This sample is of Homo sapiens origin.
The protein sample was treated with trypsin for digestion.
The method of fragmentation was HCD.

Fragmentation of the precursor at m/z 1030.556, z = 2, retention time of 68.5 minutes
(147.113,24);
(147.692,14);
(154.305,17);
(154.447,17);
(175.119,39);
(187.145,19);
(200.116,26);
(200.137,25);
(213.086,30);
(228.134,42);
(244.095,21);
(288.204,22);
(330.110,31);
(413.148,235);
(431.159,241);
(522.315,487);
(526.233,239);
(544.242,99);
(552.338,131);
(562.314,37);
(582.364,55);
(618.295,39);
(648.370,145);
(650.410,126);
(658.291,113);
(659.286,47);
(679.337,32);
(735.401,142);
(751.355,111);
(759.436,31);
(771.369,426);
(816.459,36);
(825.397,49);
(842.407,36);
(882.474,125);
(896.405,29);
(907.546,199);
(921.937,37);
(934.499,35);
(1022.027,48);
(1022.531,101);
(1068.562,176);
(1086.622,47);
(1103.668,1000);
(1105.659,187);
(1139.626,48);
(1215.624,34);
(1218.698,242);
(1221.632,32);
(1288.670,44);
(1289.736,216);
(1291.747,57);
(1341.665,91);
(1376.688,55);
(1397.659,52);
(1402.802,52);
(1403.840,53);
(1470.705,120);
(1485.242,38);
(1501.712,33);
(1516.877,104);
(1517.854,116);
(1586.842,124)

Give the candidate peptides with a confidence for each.
(pyro)-QSMTLNLADPVGSLKPHLR
How sure: high, 99%
Not ruled out: -

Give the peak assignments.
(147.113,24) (n/a);
(147.692,14) (n/a);
(154.305,17) (n/a);
(154.447,17) (n/a);
(175.119,39) (y1);
(187.145,19) (n/a);
(200.116,26) (n/a);
(200.137,25) (int(LN-28));
(213.086,30) (int(DP));
(228.134,42) (int(LN));
(244.095,21) (n/a);
(288.204,22) (y2);
(330.110,31) (b3);
(413.148,235) (b4-18);
(431.159,241) (b4);
(522.315,487) (y4);
(526.233,239) (b5-18);
(544.242,99) (b5);
(552.338,131) (y10(2+));
(562.314,37) (n/a);
(582.364,55) (int(PVGSLK));
(618.295,39) (n/a);
(648.370,145) (n/a);
(650.410,126) (y5);
(658.291,113) (b6);
(659.286,47) (n/a);
(679.337,32) (n/a);
(735.401,142) (n/a);
(751.355,111) (n/a);
(759.436,31) (n/a);
(771.369,426) (b7);
(816.459,36) (n/a);
(825.397,49) (n/a);
(842.407,36) (b8);
(882.474,125) (n/a);
(896.405,29) (n/a);
(907.546,199) (y8);
(921.937,37) (n/a);
(934.499,35) (b18-18(2+));
(1022.027,48) (precursor-17(2+));
(1022.531,101) (precursor-17(2+) iso1);
(1068.562,176) (n/a);
(1086.622,47) (n/a);
(1103.668,1000) (y10);
(1105.659,187) (n/a);
(1139.626,48) (n/a);
(1215.624,34) (n/a);
(1218.698,242) (y11);
(1221.632,32) (n/a);
(1288.670,44) (n/a);
(1289.736,216) (y12);
(1291.747,57) (n/a);
(1341.665,91) (n/a);
(1376.688,55) (n/a);
(1397.659,52) (n/a);
(1402.802,52) (y13);
(1403.840,53) (n/a);
(1470.705,120) (n/a);
(1485.242,38) (n/a);
(1501.712,33) (n/a);
(1516.877,104) (y14);
(1517.854,116) (n/a);
(1586.842,124) (n/a)

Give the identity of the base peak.
The peak at m/z 1103.668 comes from y10, that is, the last 10 residues (PVGSLKPHLR), charge 1+.

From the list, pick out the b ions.
b3, b4, b5, b6, b7 and b8.